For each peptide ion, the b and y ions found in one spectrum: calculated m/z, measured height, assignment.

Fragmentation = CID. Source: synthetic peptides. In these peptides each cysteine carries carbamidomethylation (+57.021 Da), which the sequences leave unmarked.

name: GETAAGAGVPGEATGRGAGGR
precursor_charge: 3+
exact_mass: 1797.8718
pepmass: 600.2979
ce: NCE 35
peaks:
  685.350: 100  # y16^2
  621.321: 80  # y14^2
  720.869: 50  # y17^2
  543.276: 45  # y12^2
  656.839: 21  # y15^2
  756.387: 16  # y18^2
  558.252: 14  # b7
  430.193: 11  # b5
  592.810: 11  # y13^2
  806.911: 11  # y19^2
  714.342: 8  # b9
  359.156: 3  # b4
  487.215: 3  # b6
  288.119: 2  # b3
  401.718: 2  # y9^2
  615.273: 2  # b8

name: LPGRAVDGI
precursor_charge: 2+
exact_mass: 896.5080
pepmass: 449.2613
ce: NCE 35
peaks:
  355.203: 100  # b7^2
  687.378: 67  # y7
  594.372: 29  # b6
  211.144: 20  # b2
  383.714: 16  # b8^2
  766.421: 15  # b8
  709.399: 14  # b7
  304.150: 11  # y3
  392.719: 10  # y8^2
  189.123: 5  # y2
  132.102: 2  # y1
  268.166: 2  # b3
  297.690: 2  # b6^2
  784.431: 2  # y8
  424.267: 1  # b4

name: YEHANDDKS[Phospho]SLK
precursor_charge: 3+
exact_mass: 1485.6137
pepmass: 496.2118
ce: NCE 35
peaks:
  379.178: 100  # y6^2
  597.761: 77  # y10^2
  730.279: 55  # b6
  487.204: 32  # b8^2
  293.113: 30  # b2
  321.665: 20  # y5^2
  529.232: 14  # y9^2
  670.761: 11  # b11^2
  430.172: 10  # b3
  614.219: 10  # b10^2
  662.282: 10  # y11^2
  845.306: 10  # b7
  347.229: 8  # y3
  514.227: 5  # y4
  615.252: 5  # b5
  570.703: 4  # b9^2
  147.113: 3  # y1
  423.157: 3  # b7^2
  436.692: 3  # y7^2
  501.209: 3  # b4
  642.322: 3  # y5
  260.197: 2  # y2
  251.108: 1  # b4^2
  757.349: 1  # y6
  872.376: 1  # y7

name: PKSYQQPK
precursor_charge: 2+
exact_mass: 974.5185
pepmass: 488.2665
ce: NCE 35
peaks:
  750.378: 100  # y6
  439.740: 31  # y7^2
  226.155: 29  # b2
  732.367: 16  # b6
  663.346: 14  # y5
  244.166: 10  # y2
  878.473: 5  # y7
  476.250: 4  # b4
  313.187: 3  # b3
  372.224: 3  # y3
  500.283: 3  # y4
  604.309: 3  # b5
  829.420: 1  # b7

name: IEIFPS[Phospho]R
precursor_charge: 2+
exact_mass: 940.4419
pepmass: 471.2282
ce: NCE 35
peaks:
  243.134: 100  # b2
  699.323: 84  # y5
  356.218: 39  # b3
  586.238: 36  # y4
  439.170: 30  # y3
  175.119: 24  # y1
  414.686: 15  # y6^2
  503.286: 14  # b4
  342.117: 9  # y2
  600.339: 6  # b5
  350.165: 3  # y5^2
  767.338: 3  # b6
  828.365: 3  # y6
  293.623: 1  # y4^2

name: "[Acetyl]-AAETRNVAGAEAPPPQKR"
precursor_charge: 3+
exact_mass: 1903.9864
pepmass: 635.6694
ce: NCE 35
peaks:
  722.431: 100  # y6
  361.719: 45  # y6^2
  855.432: 25  # b8
  456.730: 24  # b9^2
  625.378: 21  # y5
  1183.570: 20  # b12
  784.395: 16  # b7
  912.453: 15  # b9
  397.238: 14  # y7^2
  793.468: 14  # y7
  428.220: 11  # b8^2
  492.249: 11  # b10^2
  528.325: 11  # y4
  1112.533: 10  # b11
  313.193: 9  # y5^2
  983.490: 9  # b10
  556.770: 8  # b11^2
  392.701: 6  # b7^2
  922.510: 5  # y8
  525.788: 4  # y10^2
  592.289: 4  # b12^2
  685.326: 4  # b6
  461.759: 3  # y8^2
  561.307: 3  # y11^2
  571.283: 3  # b5
  796.437: 3  # y15^2
  264.666: 2  # y4^2
  314.135: 2  # b3
  497.277: 2  # y9^2
  896.477: 2  # y17^2
  1050.569: 2  # y10
  415.182: 1  # b4
  860.958: 1  # y16^2

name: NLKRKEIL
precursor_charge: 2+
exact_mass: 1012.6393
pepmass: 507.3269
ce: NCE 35
peaks:
  441.780: 100  # b7^2
  450.305: 81  # y7^2
  786.520: 19  # y6
  393.763: 17  # y6^2
  385.238: 15  # b6^2
  658.425: 11  # y5
  769.468: 11  # b6
  640.425: 10  # b5
  245.186: 5  # y2
  320.716: 5  # b5^2
  228.134: 4  # b2
  329.716: 1  # y5^2
  356.229: 1  # b3
  374.229: 1  # y3
  502.324: 1  # y4
  882.552: 1  # b7

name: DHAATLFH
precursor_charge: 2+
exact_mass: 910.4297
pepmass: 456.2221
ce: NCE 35
peaks:
  659.351: 100  # y6
  253.093: 99  # b2
  398.709: 66  # y7^2
  588.314: 46  # y5
  324.130: 36  # b3
  756.367: 35  # b7
  156.077: 33  # y1
  303.145: 15  # y2
  517.277: 14  # y4
  609.299: 11  # b6
  395.167: 10  # b4
  416.229: 8  # y3
  496.215: 4  # b5
  294.661: 1  # y5^2
  378.687: 1  # b7^2

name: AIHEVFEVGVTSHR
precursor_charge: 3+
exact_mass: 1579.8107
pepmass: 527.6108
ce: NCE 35
peaks:
  500.258: 100  # y4
  656.347: 73  # y6
  516.267: 56  # y9^2
  698.852: 54  # y12^2
  826.409: 52  # b7
  399.210: 38  # y3
  630.323: 29  # y11^2
  982.499: 29  # b9
  378.212: 27  # y7^2
  328.677: 25  # y6^2
  413.708: 23  # b7^2
  491.753: 21  # b9^2
  599.326: 21  # y5
  755.416: 12  # y7
  925.478: 12  # b8
  250.632: 10  # y4^2
  322.187: 10  # b3
  442.733: 10  # y8^2
  463.243: 10  # b8^2
  550.298: 10  # b5
  565.801: 10  # y10^2
  300.167: 8  # y5^2
  312.178: 8  # y2
  591.811: 8  # b11^2
  697.367: 8  # b6
  451.230: 6  # b4
  175.119: 4  # y1
  635.327: 4  # b12^2
  703.857: 4  # b13^2
  884.458: 4  # y8
  185.128: 2  # b2
  1081.568: 2  # b10

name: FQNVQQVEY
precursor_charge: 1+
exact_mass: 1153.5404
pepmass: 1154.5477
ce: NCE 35
peaks:
  973.474: 100  # b8
  844.431: 78  # b7
  745.363: 23  # b6
  666.309: 14  # y5
  489.246: 10  # b4
  617.304: 8  # b5
  879.421: 6  # y7
  390.177: 5  # b3
  765.378: 3  # y6
  538.251: 2  # y4

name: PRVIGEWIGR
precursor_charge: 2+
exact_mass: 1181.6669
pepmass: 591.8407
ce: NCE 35
peaks:
  929.520: 100  # y8
  531.304: 94  # y4
  652.378: 83  # b6
  830.452: 56  # y7
  717.368: 55  # y6
  838.457: 43  # b7
  1008.562: 37  # b9
  254.161: 32  # b2
  951.541: 31  # b8
  543.314: 28  # y9^2
  419.732: 9  # b7^2
  466.314: 9  # b4
  523.335: 9  # b5
  660.346: 9  # y5
  175.119: 7  # y1
  345.224: 6  # y3
  232.140: 5  # y2
  353.230: 5  # b3
  504.785: 4  # b9^2
  476.274: 3  # b8^2
  326.692: 1  # b6^2